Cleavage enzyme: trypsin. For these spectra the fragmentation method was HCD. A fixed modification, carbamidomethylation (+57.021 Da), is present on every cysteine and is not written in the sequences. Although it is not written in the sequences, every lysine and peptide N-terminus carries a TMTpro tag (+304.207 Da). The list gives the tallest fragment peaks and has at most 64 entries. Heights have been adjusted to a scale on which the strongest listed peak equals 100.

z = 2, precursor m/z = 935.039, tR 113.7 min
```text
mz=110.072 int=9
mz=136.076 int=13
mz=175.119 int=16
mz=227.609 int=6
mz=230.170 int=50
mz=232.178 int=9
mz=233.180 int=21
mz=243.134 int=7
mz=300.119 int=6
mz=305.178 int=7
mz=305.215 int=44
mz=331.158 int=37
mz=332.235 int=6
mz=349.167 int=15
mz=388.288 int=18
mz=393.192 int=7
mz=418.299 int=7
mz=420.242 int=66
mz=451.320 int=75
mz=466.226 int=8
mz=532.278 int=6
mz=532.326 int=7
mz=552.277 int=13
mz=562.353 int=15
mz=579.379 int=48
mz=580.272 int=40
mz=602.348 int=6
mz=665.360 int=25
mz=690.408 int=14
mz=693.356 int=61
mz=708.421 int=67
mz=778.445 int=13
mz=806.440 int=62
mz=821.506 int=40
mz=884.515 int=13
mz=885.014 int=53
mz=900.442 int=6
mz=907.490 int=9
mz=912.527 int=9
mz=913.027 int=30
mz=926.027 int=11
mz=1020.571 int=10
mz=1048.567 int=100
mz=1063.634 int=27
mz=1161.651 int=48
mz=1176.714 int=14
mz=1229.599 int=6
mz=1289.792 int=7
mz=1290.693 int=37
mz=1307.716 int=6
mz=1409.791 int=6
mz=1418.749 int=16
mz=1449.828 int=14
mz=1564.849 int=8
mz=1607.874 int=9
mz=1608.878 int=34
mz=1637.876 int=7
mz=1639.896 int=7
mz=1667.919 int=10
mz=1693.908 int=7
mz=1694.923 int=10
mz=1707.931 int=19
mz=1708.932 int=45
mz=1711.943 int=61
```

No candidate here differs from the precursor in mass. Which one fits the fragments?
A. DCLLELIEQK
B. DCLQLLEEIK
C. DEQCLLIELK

A, peptide DCLLELIEQK.

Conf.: high
Peak assignments: int. LE at 243.13; tag ion at 305.22; b1 at 420.24; y1 at 451.32; a2 at 552.28; y2-NH3 at 562.35; y2 at 579.38; b2 at 580.27; a3 at 665.36; y3-H2O at 690.41; b3 at 693.36; y3 at 708.42; a4 at 778.45; b4 at 806.44; y4 at 821.51; parent-H2O²⁺ at 926.03; a6 at 1020.57; b6 at 1048.57; y6 at 1063.63; b7 at 1161.65; y7 at 1176.71; y8 at 1289.79; b8 at 1290.69; b9 at 1418.75; y9 at 1449.83